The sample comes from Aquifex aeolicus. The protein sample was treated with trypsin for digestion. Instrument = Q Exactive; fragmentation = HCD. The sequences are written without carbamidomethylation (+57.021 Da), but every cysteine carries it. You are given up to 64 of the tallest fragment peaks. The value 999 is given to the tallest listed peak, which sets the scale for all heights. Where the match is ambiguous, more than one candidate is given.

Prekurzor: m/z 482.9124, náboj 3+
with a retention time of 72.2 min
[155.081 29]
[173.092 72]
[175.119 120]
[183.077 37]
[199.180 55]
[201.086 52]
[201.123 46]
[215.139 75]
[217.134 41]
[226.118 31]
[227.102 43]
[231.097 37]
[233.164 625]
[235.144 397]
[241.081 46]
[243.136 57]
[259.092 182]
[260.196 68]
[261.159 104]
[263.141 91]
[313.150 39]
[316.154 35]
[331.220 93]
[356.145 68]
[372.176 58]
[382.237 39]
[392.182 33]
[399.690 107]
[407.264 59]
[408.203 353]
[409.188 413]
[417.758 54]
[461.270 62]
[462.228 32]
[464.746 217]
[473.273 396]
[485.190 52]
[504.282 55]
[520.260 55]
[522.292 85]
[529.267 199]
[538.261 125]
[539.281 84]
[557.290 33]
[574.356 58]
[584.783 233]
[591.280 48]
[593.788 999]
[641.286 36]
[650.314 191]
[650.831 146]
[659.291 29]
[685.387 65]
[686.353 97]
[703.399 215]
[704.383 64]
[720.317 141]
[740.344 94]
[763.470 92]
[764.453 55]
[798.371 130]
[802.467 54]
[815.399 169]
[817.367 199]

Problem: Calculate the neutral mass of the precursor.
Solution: Taking the proton mass 1.00728 off the m/z and then multiplying by 3 gives 1445.715 Da.

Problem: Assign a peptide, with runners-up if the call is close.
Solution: FIEEIPEEERR 99%

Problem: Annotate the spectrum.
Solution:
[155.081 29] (unknown)
[173.092 72] (unknown)
[175.119 120] (y1+)
[183.077 37] (unknown)
[199.180 55] (unknown)
[201.086 52] (unknown)
[201.123 46] (unknown)
[215.139 75] (unknown)
[217.134 41] (unknown)
[226.118 31] (unknown)
[227.102 43] (PE internal)
[231.097 37] (EE-CO internal)
[233.164 625] (a2+)
[235.144 397] (unknown)
[241.081 46] (EE-H2O internal)
[243.136 57] (unknown)
[259.092 182] (EE internal)
[260.196 68] (unknown)
[261.159 104] (b2+)
[263.141 91] (unknown)
[313.150 39] (unknown)
[316.154 35] (unknown)
[331.220 93] (y2+)
[356.145 68] (PEE internal)
[372.176 58] (IEE internal)
[382.237 39] (unknown)
[392.182 33] (unknown)
[399.690 107] (y6-NH3++)
[407.264 59] (unknown)
[408.203 353] (y6++)
[409.188 413] (unknown)
[417.758 54] (unknown)
[461.270 62] (unknown)
[462.228 32] (unknown)
[464.746 217] (y7++)
[473.273 396] (unknown)
[485.190 52] (PEEE internal)
[504.282 55] (unknown)
[520.260 55] (y8-H2O++)
[522.292 85] (unknown)
[529.267 199] (y8++)
[538.261 125] (unknown)
[539.281 84] (unknown)
[557.290 33] (unknown)
[574.356 58] (unknown)
[584.783 233] (y9-H2O++)
[591.280 48] (unknown)
[593.788 999] (y9++)
[641.286 36] (PEEER internal)
[650.314 191] (unknown)
[650.831 146] (unknown)
[659.291 29] (unknown)
[685.387 65] (unknown)
[686.353 97] (unknown)
[703.399 215] (unknown)
[704.383 64] (unknown)
[720.317 141] (unknown)
[740.344 94] (unknown)
[763.470 92] (unknown)
[764.453 55] (unknown)
[798.371 130] (y6-NH3+)
[802.467 54] (unknown)
[815.399 169] (y6+)
[817.367 199] (unknown)

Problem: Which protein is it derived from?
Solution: Putative L-lysine 2,3-aminomutase aq_1632 (aq_1632, O67554), residues 13 to 23.

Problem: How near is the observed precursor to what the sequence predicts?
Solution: The error is +0.2 ppm, given a calculated m/z of 482.9123.